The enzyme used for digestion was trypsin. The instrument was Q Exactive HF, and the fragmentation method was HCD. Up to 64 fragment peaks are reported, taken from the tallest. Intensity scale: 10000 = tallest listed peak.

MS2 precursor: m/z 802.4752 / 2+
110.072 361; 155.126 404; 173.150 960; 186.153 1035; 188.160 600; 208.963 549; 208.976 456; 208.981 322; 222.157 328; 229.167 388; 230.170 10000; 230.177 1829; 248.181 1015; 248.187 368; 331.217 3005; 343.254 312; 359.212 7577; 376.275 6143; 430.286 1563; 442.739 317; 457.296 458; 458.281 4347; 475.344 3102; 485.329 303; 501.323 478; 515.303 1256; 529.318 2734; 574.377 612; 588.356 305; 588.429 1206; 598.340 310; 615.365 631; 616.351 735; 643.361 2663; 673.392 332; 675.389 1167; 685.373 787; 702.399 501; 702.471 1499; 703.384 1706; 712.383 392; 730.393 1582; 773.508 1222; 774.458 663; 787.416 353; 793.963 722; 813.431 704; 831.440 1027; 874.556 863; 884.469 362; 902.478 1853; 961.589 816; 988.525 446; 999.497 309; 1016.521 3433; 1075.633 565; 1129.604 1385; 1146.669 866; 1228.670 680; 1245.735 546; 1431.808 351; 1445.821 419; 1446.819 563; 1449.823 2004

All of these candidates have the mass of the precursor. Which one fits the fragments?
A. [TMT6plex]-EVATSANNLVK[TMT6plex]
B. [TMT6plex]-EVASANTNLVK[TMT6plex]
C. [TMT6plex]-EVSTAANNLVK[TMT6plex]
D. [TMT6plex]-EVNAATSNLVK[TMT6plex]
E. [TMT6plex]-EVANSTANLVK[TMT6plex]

The answer is E.

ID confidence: 0.99
Interpreted peaks: tag ion 230.170, a1 331.217, b1 359.212, y1 376.275, a2 430.286, b2 458.281, y2 475.344, a3 501.323, b3 529.318, y3 588.429, a4 615.365, b4 643.361, a5 702.399, y4 702.471, b5-18 712.383, b5 730.393, y5 773.508, p-17^2 793.963, b6-18 813.431, b6 831.440, y6 874.556, b7-18 884.469, b7 902.478, y7 961.589, a8 988.525, b8-17 999.497, b8 1016.521, y8 1075.633, b9 1129.604, y9 1146.669, b10 1228.670, y10 1245.735